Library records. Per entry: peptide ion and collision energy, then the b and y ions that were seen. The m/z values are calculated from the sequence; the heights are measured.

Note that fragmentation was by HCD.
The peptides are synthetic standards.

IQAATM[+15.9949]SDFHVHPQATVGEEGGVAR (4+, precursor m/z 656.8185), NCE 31
175.119	7	y1
242.150	52	b2
246.156	6	y2
313.187	15	b3
402.246	8	y4
459.267	51	y5
588.310	34	y6
635.823	53	y13²⁺
704.352	7	y14²⁺
714.001	7	y20³⁺
717.353	18	y7
741.676	16	b21³⁺
747.683	17	y21³⁺
771.362	18	y22³⁺
774.374	100	y8
795.041	21	y23³⁺
822.416	6	y16²⁺
873.442	31	y9
895.950	20	y17²⁺
953.464	7	y18²⁺
974.490	28	y10
996.980	47	y19²⁺
1045.527	30	y11
1070.497	21	y20²⁺
1121.021	5	y21²⁺
1270.639	25	y13

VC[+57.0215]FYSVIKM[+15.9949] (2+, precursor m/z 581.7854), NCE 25
166.053	12	y1
260.106	77	b2
294.148	29	y2
407.175	18	b3
407.232	14	y3
452.236	1	y7²⁺
506.301	6	y4
532.251	27	y8²⁺
570.238	3	b4
593.333	27	y5
657.270	3	b5
756.396	39	y6
869.423	4	b7
903.464	100	y7
997.518	1	b8
1063.495	13	y8

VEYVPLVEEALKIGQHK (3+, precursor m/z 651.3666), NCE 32
147.113	2	y1
229.118	44	b2
284.172	3	y2
392.182	29	b3
412.230	1	y3
469.252	7	y4
491.250	2	b4
512.301	1	y9²⁺
576.822	2	y10²⁺
582.336	5	y5
626.356	9	y11²⁺
682.898	4	y12²⁺
701.387	1	b6
710.431	5	y6
731.425	100	y13²⁺
780.959	11	y14²⁺
823.515	3	y7
862.491	15	y15²⁺
894.552	4	y8
927.012	3	y16²⁺
1023.595	5	y9
1152.637	8	y10
1251.706	5	y11
1364.790	1	y12
1461.842	3	y13

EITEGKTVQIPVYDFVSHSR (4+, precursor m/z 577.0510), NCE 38
175.119	24	y1
200.109	2	y3²⁺
243.134	13	b2
243.625	6	y4²⁺
262.151	19	y2
293.159	2	y5²⁺
344.182	2	b3
366.693	9	y6²⁺
380.198	4	b7²⁺
399.210	14	y3
402.868	2	y10³⁺
424.206	5	y7²⁺
486.242	71	y4
505.738	13	y8²⁺
555.272	9	y9²⁺
585.310	42	y5
603.799	20	y10²⁺
658.341	2	b6
724.370	4	y12²⁺
732.379	64	y6
847.406	62	y7
986.515	2	b9
1010.469	100	y8
1109.537	25	y9
1206.590	30	y10

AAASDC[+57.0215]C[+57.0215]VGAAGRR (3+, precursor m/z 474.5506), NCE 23
143.081	24	b2
214.119	6	b3
301.151	1	b4
423.722	1	y8²⁺
503.737	9	y9²⁺
561.251	15	y10²⁺
604.767	48	y11²⁺
640.285	100	y12²⁺
675.804	13	y13²⁺

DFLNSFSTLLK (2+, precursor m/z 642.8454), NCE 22
147.113	13	y1
260.197	9	y2
263.103	100	b2
373.281	4	y3
376.187	35	b3
398.234	1	y7²⁺
455.256	1	y8²⁺
474.329	6	y4
490.230	10	b4
511.798	29	y9²⁺
561.361	15	y5
577.262	8	b5
585.332	4	y10²⁺
708.429	19	y6
724.330	2	b6
795.461	34	y7
811.362	1	b7
909.504	73	y8
912.410	1	b8
1022.588	35	y9
1025.494	1	b9
1138.578	2	b10

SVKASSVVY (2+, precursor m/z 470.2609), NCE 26
182.081	100	y1
187.108	5	b2
281.150	16	y2
330.190	2	b7²⁺
379.724	2	b8²⁺
380.218	1	y3
386.240	3	b4
473.272	28	b5
560.304	6	b6
659.372	50	b7
753.414	15	y7
758.441	39	b8

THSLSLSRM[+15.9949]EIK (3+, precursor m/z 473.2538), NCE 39
147.113	56	y1
239.114	100	b2
260.197	29	y2
326.146	13	b3
441.743	3	b8²⁺
490.266	5	y8²⁺
526.262	7	b5
536.275	9	y4
546.808	5	y9²⁺
590.324	14	y10²⁺
979.524	7	y8

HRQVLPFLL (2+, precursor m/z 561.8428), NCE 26
132.102	4	y1
245.186	19	y2
294.167	2	b2
317.693	10	b5²⁺
366.219	27	b6²⁺
392.254	1	y3
422.226	1	b3
439.753	100	b7²⁺
489.307	31	y4
496.295	99	b8²⁺
521.294	8	b4
602.391	5	y5
634.378	61	b5
731.431	1	b6
878.500	44	b7
985.619	1	y8
991.584	7	b8

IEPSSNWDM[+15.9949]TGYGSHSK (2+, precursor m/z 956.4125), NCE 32
147.113	7	y1
234.145	13	y2
243.134	19	b2
371.204	8	y3
458.236	7	y4
515.257	19	y5
678.321	6	y6
735.342	17	y7
835.349	100	y15²⁺
836.390	17	y8
983.425	17	y9
1098.452	20	y10
1284.531	10	y11
1572.638	10	y14
1669.691	9	y15

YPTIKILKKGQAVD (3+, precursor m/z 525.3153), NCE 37
134.045	100	y1
261.123	35	b2
362.171	14	b3
550.345	21	y10²⁺
617.325	29	y6
657.411	39	y12²⁺
671.416	14	b12²⁺
705.938	71	y13²⁺
745.420	35	y7
858.504	38	y8
971.588	31	y9
1099.683	22	y10